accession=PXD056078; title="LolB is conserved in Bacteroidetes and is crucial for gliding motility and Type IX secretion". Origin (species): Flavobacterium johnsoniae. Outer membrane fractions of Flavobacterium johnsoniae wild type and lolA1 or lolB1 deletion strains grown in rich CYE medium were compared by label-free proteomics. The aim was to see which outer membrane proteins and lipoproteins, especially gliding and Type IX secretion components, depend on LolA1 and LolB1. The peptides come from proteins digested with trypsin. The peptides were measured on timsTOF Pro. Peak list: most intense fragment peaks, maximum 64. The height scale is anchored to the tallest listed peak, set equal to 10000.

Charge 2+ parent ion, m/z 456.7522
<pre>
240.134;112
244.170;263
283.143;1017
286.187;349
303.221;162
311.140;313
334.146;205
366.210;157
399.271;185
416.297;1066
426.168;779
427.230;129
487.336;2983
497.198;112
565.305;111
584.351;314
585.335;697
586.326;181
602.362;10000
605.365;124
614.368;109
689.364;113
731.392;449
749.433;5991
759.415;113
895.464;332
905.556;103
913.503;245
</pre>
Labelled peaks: 244.170 y4++, 283.143 a2, 286.187 y2-NH3, 311.140 b2, 366.210 y6-H2O++, 399.271 y3-NH3, 416.297 y3, 426.168 b3, 487.336 y4, 497.198 b4, 584.351 y5-H2O, 585.335 y5-NH3, 602.362 y5, 749.433 y6
Best hit: YFDAIKR (confidence 99%)
Modified residues: none
Formula: C43H65N11O11
Calculated mass: 911.4865 Da
Explained intensity: 91%
Bonds covered: 4 of 6
Neutral mass: 911.490 Da